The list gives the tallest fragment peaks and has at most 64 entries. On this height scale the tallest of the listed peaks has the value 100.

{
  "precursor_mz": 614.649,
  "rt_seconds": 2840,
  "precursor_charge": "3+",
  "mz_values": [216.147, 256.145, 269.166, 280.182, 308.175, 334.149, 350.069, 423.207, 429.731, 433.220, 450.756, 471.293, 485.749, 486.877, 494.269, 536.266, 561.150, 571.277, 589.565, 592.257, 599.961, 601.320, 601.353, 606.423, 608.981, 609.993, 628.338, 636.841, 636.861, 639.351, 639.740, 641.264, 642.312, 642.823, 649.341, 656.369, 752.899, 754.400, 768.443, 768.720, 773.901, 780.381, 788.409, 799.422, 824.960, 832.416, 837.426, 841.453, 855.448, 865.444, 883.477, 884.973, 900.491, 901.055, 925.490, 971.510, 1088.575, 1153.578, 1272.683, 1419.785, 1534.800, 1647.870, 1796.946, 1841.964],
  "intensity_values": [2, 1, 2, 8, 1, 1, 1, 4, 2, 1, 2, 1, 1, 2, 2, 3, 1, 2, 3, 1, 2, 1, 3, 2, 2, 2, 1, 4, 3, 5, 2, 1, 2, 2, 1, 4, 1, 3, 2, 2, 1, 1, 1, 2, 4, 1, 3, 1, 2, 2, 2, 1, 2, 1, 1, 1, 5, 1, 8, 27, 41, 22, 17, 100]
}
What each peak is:
280.182	a2
308.175	b2
423.207	b3
450.756	y9++
485.749	y10-NH3++
494.269	y10++
608.981	parent-NH3+++
628.338	y13-NH3++
636.861	y13++
639.351	y7-NH3
656.369	y7
754.400	b6
837.426	b7-H2O
855.448	b7
883.477	y9-NH3
900.491	y9
1088.575	y11
1272.683	y13
1419.785	y14
1534.800	y15
1647.870	y16
1841.964	parent
Potential peptides:
1) (cam)-HIDFALTSPFGGGRPGR, toss-up
2) H(cam)IDFALTSPFGGGRPGR, toss-up
The site of the modification is ambiguous.
From protein: Small ribosomal subunit protein uS4z (RPS9B, Q9LXG1)
Protein positions: 157-173
Species: Arabidopsis thaliana

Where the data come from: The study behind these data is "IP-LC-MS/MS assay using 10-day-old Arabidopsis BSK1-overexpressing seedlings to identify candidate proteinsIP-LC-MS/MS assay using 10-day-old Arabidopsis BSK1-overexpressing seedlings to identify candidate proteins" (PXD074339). The sample originates from Arabidopsis thaliana. Sample conditions: material: seedlings; time: 10 days; extract: anti-GFP immunoprecipitation. The peptides result from digestion with trypsin. Recorded with CID fragmentation (instrument: timsTOF Pro).